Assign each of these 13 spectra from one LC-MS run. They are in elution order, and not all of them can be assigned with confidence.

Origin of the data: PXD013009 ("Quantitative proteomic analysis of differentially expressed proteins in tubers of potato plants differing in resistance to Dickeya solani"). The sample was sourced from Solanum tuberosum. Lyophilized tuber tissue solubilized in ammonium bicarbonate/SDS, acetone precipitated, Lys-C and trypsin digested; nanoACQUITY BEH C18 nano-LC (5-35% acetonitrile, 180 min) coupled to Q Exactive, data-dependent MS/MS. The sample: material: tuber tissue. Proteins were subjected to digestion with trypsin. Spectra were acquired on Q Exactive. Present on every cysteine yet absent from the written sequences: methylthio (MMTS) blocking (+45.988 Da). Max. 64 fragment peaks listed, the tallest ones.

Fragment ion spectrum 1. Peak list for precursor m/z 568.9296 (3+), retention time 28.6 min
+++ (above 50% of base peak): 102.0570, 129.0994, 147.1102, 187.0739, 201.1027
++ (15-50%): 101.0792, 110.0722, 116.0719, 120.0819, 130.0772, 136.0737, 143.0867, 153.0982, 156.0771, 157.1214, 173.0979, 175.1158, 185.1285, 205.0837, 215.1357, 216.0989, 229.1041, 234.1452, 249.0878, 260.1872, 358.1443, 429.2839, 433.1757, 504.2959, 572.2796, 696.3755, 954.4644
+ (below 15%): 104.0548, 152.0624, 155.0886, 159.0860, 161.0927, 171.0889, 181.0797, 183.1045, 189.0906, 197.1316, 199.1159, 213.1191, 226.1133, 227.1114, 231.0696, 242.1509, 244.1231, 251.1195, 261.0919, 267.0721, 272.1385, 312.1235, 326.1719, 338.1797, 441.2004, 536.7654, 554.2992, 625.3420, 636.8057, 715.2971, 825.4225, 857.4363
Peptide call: KGDKVEEASQAEPMEG (prob. 90%)
Explained intensity: 14%; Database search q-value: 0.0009; Precursor neutral mass: 1703.767 Da; Order not shown by the fragments: K1-A8, S9-Q10, P13-M14, E15-G16
Identified fragments:
- 104.0548: immonium M
- 187.0739: y2-H2O+
- 205.0837: y2+
- 433.1757: y4+
- 536.7654: b10++
- 572.2796: b11++
- 636.8057: b12++
- 857.4363: b8+

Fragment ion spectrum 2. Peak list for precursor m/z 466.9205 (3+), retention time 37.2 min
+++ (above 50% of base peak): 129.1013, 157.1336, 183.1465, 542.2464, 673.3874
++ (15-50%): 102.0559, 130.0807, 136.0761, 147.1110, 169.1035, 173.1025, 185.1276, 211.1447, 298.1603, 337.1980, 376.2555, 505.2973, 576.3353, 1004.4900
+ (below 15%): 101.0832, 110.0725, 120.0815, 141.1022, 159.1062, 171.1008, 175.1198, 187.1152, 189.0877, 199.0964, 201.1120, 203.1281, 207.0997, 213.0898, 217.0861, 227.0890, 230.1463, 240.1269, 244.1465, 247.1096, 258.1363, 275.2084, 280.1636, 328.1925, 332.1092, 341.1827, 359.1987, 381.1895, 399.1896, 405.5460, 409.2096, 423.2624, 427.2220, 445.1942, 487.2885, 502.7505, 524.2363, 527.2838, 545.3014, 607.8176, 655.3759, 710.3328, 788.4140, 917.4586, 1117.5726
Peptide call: LAPLSEDPAETKK (prob. 99%)
Explained intensity: 60%; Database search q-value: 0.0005; Precursor neutral mass: 1397.740 Da; Order not shown by the fragments: L1-A2
Identified fragments:
- 102.0559: immonium E
- 129.1013: y1-H2O+
- 147.1110: y1+
- 157.1336: a2+
- 185.1276: b2+
- 244.1465: y4-H2O++
- 275.2084: y2+
- 328.1925: y6-H2O++
- 332.1092: int(SED)
- 337.1980: y6++
- 376.2555: y3+
- 399.1896: int(PAET)
- 405.5460: y11+++
- 427.2220: int(PLSE)
- 445.1942: int(LSED)
- 487.2885: y4-H2O+
- 502.7505: y9++
- 505.2973: y4+
- 527.2838: int(PAETK)
- 542.2464: int(PLSED)
- 576.3353: y5+
- 607.8176: y11++
- 655.3759: y6-H2O+
- 673.3874: y6+
- 788.4140: y7+
- 917.4586: y8+
- 1004.4900: y9+
- 1117.5726: y10+

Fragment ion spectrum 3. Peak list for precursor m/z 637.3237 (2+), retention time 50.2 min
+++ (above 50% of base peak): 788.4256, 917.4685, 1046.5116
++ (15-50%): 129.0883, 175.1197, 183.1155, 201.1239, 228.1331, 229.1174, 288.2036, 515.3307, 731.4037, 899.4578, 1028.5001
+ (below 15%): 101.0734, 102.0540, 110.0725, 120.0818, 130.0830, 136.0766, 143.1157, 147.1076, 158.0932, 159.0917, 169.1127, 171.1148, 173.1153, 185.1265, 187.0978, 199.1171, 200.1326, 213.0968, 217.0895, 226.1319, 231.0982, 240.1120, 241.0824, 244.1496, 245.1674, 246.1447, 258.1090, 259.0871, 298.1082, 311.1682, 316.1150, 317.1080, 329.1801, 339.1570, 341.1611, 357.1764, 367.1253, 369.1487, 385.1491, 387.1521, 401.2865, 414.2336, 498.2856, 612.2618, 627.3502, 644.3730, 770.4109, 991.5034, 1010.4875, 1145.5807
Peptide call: GAVEEGSENLLR (prob. 99%)
Explained intensity: 66%; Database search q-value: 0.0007; Precursor neutral mass: 1272.633 Da; Order not shown by the fragments: G1-A2
Identified fragments:
- 102.0540: immonium E
- 158.0932: y1-NH3+
- 171.1148: int(AV)
- 175.1197: y1+
- 201.1239: int(VE-CO)
- 228.1331: b3+
- 229.1174: int(VE)
- 288.2036: y2+
- 316.1150: int(EEG)
- 329.1801: a4+
- 357.1764: b4+
- 401.2865: y3+
- 515.3307: y4+
- 612.2618: b7-H2O+
- 627.3502: y5-NH3+
- 644.3730: y5+
- 731.4037: y6+
- 770.4109: y7-H2O+
- 788.4256: y7+
- 899.4578: y8-H2O+
- 917.4685: y8+
- 1028.5001: y9-H2O+
- 1046.5116: y9+
- 1145.5807: y10+

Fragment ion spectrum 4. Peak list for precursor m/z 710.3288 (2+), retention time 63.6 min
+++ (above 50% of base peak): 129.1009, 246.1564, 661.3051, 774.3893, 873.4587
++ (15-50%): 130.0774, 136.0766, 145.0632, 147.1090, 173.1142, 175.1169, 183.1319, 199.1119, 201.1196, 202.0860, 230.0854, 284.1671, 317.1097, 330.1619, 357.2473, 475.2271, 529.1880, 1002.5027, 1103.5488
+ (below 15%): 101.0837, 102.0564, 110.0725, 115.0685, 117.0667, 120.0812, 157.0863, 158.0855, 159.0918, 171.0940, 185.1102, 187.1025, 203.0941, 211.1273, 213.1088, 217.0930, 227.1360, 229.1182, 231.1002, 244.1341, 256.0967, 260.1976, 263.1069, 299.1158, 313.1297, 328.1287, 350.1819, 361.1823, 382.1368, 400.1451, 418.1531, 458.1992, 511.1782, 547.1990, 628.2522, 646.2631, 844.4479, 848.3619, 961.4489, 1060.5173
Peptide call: SGGDTEVLWNDAR (prob. 99%)
Explained intensity: 50%; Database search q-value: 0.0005; Precursor neutral mass: 1418.643 Da; Order not shown by the fragments: S1-G2, G3-D4
Identified fragments:
- 102.0564: immonium E
- 117.0667: a2+
- 145.0632: b2+
- 159.0918: immonium W
- 175.1169: y1+
- 229.1182: int(EV)
- 246.1564: y2+
- 317.1097: b4+
- 361.1823: y3+
- 400.1451: b5-H2O+
- 418.1531: b5+
- 458.1992: y4-NH3+
- 475.2271: y4+
- 529.1880: b6-H2O+
- 547.1990: b6+
- 628.2522: b7-H2O+
- 646.2631: b7+
- 661.3051: y5+
- 774.3893: y6+
- 873.4587: y7+
- 1002.5027: y8+
- 1103.5488: y9+
Another precursor seems to contribute: KSSDSDIDIVPLK, charge 2, m/z 708.88; its peaks: y2+ 260.1976, y3+ 357.2473, b8+ 848.3619, b9+ 961.4489, b10+ 1060.5173

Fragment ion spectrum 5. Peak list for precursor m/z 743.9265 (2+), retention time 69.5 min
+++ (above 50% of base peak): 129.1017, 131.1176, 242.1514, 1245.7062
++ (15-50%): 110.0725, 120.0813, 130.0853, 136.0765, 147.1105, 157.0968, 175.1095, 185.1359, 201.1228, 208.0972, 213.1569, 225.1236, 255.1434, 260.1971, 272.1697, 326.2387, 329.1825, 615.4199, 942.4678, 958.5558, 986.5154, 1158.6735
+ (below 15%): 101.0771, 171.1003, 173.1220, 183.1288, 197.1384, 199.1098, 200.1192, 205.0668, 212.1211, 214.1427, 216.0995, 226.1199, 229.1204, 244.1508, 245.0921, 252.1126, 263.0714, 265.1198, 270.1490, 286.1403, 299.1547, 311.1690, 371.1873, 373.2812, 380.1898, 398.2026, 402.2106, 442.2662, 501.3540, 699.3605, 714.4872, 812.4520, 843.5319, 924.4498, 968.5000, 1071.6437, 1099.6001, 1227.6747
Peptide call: LQSSIDEVNKLIK (prob. 99%)
Explained intensity: 41%; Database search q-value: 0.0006; Precursor neutral mass: 1485.838 Da; Order not shown by the fragments: L1-Q2, N9-K10
Identified fragments:
- 129.1017: y1-H2O+
- 130.0853: y1-NH3+
- 147.1105: y1+
- 225.1236: b2-NH3+
- 242.1514: b2+
- 260.1971: y2+
- 311.1690: b3-H2O+
- 329.1825: b3+
- 373.2812: y3+
- 398.2026: b4-H2O+
- 615.4199: y5+
- 714.4872: y6+
- 843.5319: y7+
- 958.5558: y8+
- 1071.6437: y9+
- 1158.6735: y10+
- 1245.7062: y11+

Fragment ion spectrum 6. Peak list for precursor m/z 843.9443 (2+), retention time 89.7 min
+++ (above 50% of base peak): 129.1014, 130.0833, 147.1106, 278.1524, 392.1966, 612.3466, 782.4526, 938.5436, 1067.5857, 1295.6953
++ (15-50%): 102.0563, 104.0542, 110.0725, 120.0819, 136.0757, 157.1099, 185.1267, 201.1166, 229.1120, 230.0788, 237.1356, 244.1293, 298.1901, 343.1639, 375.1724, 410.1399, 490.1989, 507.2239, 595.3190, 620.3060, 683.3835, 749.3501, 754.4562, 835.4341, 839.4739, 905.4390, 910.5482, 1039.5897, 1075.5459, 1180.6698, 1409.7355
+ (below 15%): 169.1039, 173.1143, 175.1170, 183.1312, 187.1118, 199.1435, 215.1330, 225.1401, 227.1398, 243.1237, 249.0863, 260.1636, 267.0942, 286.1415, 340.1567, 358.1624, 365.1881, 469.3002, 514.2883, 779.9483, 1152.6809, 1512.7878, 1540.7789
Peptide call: RLNLDAVGVELDNMK (prob. 99%)
Explained intensity: 68%; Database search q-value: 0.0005; Precursor neutral mass: 1685.874 Da; Order not shown by the fragments: R1-D5
Identified fragments:
- 102.0563: immonium E
- 104.0542: immonium M
- 129.1014: y1-H2O+
- 147.1106: y1+
- 230.0788: int(DN)
- 278.1524: y2+
- 286.1415: int(DAV)
- 343.1639: int(NLD)
- 358.1624: int(ELD)
- 375.1724: y3-NH3+
- 392.1966: y3+
- 490.1989: y4-NH3+
- 507.2239: y4+
- 595.3190: b5-NH3+
- 612.3466: b5+
- 620.3060: y5+
- 683.3835: b6+
- 749.3501: y6+
- 754.4562: a7+
- 782.4526: b7+
- 835.4341: precursor-NH3++
- 839.4739: b8+
- 905.4390: y8+
- 910.5482: a9+
- 938.5436: b9+
- 1039.5897: a10+
- 1067.5857: b10+
- 1075.5459: y10+
- 1152.6809: a11+
- 1180.6698: b11+
- 1295.6953: b12+
- 1409.7355: b13+
- 1512.7878: a14+
- 1540.7789: b14+

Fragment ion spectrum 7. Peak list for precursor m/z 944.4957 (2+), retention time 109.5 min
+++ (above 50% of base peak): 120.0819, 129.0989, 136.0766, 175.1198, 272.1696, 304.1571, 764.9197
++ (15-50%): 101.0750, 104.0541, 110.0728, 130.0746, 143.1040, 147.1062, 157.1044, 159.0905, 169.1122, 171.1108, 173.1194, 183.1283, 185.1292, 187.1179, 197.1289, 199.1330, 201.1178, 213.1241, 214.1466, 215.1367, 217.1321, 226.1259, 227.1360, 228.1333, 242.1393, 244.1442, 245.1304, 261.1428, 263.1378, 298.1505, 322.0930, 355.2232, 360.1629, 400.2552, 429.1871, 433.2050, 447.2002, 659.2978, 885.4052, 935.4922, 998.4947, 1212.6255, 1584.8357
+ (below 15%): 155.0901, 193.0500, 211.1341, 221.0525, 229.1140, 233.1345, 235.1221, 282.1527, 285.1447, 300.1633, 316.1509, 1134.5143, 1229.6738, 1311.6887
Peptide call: MLDSIVTLLSRPEEER (prob. 90%)
Explained intensity: 31%; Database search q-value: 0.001; From protein: Importin N-terminal domain-containing protein (KY290_002402, A0ABQ7WS32); Residues: 873-888; Species: Solanum tuberosum; Precursor neutral mass: 1886.977 Da; Order not shown by the fragments: M1-L2, S4-R11, P12-E13
Identified fragments:
- 104.0541: immonium M
- 175.1198: y1+
- 245.1304: b2+
- 304.1571: y2+
- 316.1509: int(LDS)
- 360.1629: b3+
- 429.1871: b4-H2O+
- 433.2050: y3+
- 659.2978: y5+
- 764.9197: y13++
- 885.4052: y7-NH3+
- 935.4922: precursor-H2O++
- 998.4947: y8-NH3+
- 1212.6255: y10-NH3+
- 1229.6738: b11+
- 1311.6887: y11-NH3+
- 1584.8357: b14+

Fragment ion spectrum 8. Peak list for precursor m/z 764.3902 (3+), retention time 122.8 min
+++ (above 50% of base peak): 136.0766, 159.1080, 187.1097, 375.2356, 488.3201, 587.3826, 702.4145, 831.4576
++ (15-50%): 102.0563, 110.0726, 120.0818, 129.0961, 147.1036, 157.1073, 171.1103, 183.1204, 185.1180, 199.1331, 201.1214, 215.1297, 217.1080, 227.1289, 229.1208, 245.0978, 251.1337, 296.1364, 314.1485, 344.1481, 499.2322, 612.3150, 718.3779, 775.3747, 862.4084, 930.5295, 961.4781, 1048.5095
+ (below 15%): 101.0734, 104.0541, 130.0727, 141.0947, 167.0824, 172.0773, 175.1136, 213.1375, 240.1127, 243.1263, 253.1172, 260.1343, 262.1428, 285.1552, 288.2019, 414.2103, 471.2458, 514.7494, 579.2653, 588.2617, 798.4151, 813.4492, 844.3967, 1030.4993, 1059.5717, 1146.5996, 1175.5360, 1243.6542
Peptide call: VSPTYHLYSPSEVEDVISRL (prob. 99%)
Explained intensity: 55%; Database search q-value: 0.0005; Precursor neutral mass: 2290.149 Da; Order not shown by the fragments: V1-S2, P3-L7, R19-L20
Identified fragments:
- 102.0563: immonium E
- 110.0726: immonium H
- 136.0766: immonium Y
- 187.1097: b2+
- 201.1214: int(IS)
- 229.1208: int(EV)
- 288.2019: y2+
- 344.1481: int(VED)
- 375.2356: y3+
- 488.3201: y4+
- 499.2322: int(PTYH)
- 587.3826: y5+
- 612.3150: int(PTYHL)
- 702.4145: y6+
- 775.3747: int(PTYHLY)
- 798.4151: b7+
- 813.4492: y7-H2O+
- 831.4576: y7+
- 930.5295: y8+
- 961.4781: b8+
- 1030.4993: b9-H2O+
- 1048.5095: b9+
- 1059.5717: y9+
- 1146.5996: y10+
- 1243.6542: y11+

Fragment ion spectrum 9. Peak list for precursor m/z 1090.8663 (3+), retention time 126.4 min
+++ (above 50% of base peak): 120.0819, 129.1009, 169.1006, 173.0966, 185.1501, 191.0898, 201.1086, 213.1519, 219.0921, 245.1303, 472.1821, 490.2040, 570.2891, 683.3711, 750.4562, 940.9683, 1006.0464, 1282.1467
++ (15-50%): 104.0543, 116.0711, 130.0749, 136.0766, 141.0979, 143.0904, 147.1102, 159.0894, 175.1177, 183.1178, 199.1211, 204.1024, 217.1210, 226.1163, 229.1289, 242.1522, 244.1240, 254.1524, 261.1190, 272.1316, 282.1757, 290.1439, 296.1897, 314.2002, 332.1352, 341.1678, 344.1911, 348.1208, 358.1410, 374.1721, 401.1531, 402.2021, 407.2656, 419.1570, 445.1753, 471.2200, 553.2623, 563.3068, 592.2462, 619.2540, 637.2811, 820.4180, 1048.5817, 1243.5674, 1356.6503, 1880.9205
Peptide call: SMEAAFAPAISSNIPWAAVLGNHDQESTLSR (prob. 90%)
Explained intensity: 31%; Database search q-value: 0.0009; From protein: Calcineurin-like phosphoesterase domain-containing protein (KY290_008360, A0ABQ7W8D4); Residues: 112-142; Species: Solanum tuberosum; Precursor neutral mass: 3269.577 Da; Order not shown by the fragments: S1-E3, F6-A7, P8-I14, P15-V19, G21-D24, Q25-E26, S27-S30
Identified fragments:
- 104.0543: immonium M
- 120.0819: immonium F
- 159.0894: immonium W
- 175.1177: y1+
- 348.1208: b3+
- 401.1531: b4-H2O+
- 402.2021: y7-NH3++
- 419.1570: b4+
- 472.1821: b5-H2O+
- 490.2040: b5+
- 563.3068: y5+
- 570.2891: int(PAISSN)
- 619.2540: b6-H2O+
- 820.4180: y7+
- 940.9683: y17++
- 1243.5674: y11+
- 1282.1467: y24++
- 1356.6503: y12+
- 1880.9205: y17+

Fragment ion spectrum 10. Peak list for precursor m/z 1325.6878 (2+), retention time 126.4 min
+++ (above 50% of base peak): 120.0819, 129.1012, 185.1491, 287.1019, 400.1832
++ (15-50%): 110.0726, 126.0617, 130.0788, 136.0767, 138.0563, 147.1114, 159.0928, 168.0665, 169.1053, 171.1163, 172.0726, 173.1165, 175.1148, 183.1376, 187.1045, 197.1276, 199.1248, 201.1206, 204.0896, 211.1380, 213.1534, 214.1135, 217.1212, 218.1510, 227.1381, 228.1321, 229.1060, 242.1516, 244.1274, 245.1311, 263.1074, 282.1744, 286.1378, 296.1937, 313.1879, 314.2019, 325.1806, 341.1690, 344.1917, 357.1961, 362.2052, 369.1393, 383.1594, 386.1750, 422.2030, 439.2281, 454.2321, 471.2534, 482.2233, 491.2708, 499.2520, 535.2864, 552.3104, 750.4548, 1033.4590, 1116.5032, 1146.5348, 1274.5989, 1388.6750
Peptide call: VNGDLVPINNLLLEINEENGQGGTK (prob. 90%)
Explained intensity: 19%; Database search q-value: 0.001; Precursor neutral mass: 2649.361 Da; Order not shown by the fragments: V1-L5, V6-L12, L13-E14, N16-Q21, G22-T24
Identified fragments:
- 129.1012: y1-H2O+
- 147.1114: y1+
- 344.1917: y4-H2O+
- 362.2052: y4+
- 369.1393: b4-NH3+
- 482.2233: b5-NH3+
- 499.2520: b5+
- 1033.4590: y10+
- 1146.5348: y11+
- 1388.6750: y13+

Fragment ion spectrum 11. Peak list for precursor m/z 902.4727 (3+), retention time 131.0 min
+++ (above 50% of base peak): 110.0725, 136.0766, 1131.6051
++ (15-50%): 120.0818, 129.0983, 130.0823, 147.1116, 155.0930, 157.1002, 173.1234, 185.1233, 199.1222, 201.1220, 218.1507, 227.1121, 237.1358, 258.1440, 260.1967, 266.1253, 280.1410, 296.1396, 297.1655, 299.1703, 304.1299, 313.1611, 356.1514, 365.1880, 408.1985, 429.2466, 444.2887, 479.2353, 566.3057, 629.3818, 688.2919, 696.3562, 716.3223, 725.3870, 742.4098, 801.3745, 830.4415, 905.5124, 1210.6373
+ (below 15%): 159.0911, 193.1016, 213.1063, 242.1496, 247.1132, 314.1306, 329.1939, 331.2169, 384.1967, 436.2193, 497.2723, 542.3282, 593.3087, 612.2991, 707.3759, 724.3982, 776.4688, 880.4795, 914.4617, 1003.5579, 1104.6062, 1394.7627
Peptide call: AGATTLNIPDTVGYTVPEEFGQLIAK (prob. 60%)
Precursor neutral mass: 2704.396 Da
Identified fragments:
- 120.0818: immonium F
- 136.0766: immonium Y
- 147.1116: y1+
- 201.1220: y2-NH3+
- 218.1507: y2+
- 258.1440: int(TVG)
- 299.1703: int(GQL)
- 497.2723: b6-H2O+
- 566.3057: y10++
- 612.2991: b7-NH3+
- 688.2919: int(PEEFGQ)
- 724.3982: b8-H2O+
- 725.3870: b8-NH3+
- 742.4098: b8+
- 776.4688: y7+
- 905.5124: y8+
- 1131.6051: y10+

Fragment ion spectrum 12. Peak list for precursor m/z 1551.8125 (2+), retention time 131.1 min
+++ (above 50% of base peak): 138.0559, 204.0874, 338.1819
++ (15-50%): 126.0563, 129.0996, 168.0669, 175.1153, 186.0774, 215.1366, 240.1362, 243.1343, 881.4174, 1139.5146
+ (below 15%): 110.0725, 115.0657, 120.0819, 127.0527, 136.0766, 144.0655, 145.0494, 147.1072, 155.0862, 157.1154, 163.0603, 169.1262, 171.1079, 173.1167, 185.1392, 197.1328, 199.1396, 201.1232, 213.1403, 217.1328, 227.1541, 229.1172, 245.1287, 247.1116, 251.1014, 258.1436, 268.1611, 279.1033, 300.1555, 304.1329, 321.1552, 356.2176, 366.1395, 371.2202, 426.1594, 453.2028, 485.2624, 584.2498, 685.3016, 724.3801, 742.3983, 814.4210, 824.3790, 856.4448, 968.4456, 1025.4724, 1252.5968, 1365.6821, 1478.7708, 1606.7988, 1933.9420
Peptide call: EIIEKENSLINNVQILLNGSPVTMDYR (prob. 99%)
Explained intensity: 33%; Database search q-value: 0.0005; Precursor neutral mass: 3101.610 Da; Order not shown by the fragments: E1-I2, K5-E6, S8-Q14, P21-V22, M24-D25, Y26-R27
Identified fragments:
- 136.0766: immonium Y
- 215.1366: a2+
- 243.1343: b2+
- 321.1552: y2-NH3+
- 338.1819: y2+
- 356.2176: b3+
- 485.2624: b4+
- 584.2498: y4+
- 685.3016: y5+
- 724.3801: b6-H2O+
- 742.3983: b6+
- 856.4448: b7+
- 881.4174: y7+
- 968.4456: y8+
- 1025.4724: y9+
- 1139.5146: y10+
- 1252.5968: y11+
- 1365.6821: y12+
- 1478.7708: y13+

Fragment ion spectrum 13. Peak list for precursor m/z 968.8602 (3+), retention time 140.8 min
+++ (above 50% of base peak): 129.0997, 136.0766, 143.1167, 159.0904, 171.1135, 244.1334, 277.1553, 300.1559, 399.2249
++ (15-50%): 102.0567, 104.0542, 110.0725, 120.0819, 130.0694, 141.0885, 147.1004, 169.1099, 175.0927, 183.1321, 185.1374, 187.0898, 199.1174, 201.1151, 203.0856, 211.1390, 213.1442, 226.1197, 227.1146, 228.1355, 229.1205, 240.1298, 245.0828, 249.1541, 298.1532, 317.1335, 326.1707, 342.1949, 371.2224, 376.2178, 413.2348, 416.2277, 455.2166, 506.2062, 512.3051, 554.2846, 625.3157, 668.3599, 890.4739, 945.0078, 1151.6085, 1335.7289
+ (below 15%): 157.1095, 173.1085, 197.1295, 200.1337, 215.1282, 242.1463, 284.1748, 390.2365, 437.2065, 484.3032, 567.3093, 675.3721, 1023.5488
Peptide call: GIEVLYLVEPIDEVAIQNLQTYKEK (prob. 90%)
Explained intensity: 37%; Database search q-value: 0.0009; Precursor neutral mass: 2903.559 Da; Order not shown by the fragments: G1-I2, L7-E9, P10-V14, A15-I16, N18-Q20, Y22-K25
Identified fragments:
- 102.0567: immonium E
- 130.0694: y2-NH3++
- 136.0766: immonium Y
- 143.1167: a2+
- 171.1135: b2+
- 300.1559: b3+
- 326.1707: y5-NH3++
- 390.2365: int(LYL)
- 399.2249: b4+
- 455.2166: int(EPID)
- 512.3051: b5+
- 554.2846: int(PIDEV)
- 567.3093: y4+
- 625.3157: int(PIDEVA)
- 668.3599: y5+
- 675.3721: b6+
- 945.0078: y16++
- 1023.5488: y8+
- 1151.6085: y9+
- 1335.7289: y11+